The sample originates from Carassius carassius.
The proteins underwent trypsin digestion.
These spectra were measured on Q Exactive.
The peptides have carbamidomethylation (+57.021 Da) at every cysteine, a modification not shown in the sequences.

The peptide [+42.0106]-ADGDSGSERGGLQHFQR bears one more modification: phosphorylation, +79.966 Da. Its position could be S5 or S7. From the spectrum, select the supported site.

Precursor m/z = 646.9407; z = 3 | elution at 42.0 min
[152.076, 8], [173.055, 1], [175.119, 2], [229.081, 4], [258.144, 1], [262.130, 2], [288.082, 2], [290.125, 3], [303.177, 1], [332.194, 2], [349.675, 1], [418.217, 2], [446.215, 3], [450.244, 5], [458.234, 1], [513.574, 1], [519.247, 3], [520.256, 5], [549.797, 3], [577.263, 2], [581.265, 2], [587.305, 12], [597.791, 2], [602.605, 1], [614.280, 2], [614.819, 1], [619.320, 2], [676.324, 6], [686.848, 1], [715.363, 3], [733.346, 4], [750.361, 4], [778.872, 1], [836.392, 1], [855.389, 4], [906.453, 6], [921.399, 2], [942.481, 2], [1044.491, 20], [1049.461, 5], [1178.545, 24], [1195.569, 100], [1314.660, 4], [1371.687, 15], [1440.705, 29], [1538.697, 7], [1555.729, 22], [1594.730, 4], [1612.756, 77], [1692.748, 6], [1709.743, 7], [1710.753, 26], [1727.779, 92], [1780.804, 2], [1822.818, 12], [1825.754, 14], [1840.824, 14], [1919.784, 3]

The modification sits at S5, so the peptide is [+42.0106]-ADGDS[+79.9663]GSERGGLQHFQR. Putting the modification on S5 matches y11 at 1314.660 and y12 at 1371.687; putting it on S7 does not.

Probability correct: 95%
Fragment matches: 175.119: y1, 303.177: y2, 450.244: y3, 587.305: y4, 715.363: y5, 942.481: y8, 549.797: y9 2+, 1314.660: y11, 1371.687: y12, 1538.697: y13, 1710.753: y15, 1825.754: y16, 229.081: b2, 349.675: y5-NH3 2+, 1440.705: y13-H3PO4, 1555.729: y14-H3PO4, 1612.756: y15-H3PO4, 1727.779: y16-H3PO4, 614.280: p-H3PO4 3+, 173.055: int DG, 288.082: int DGD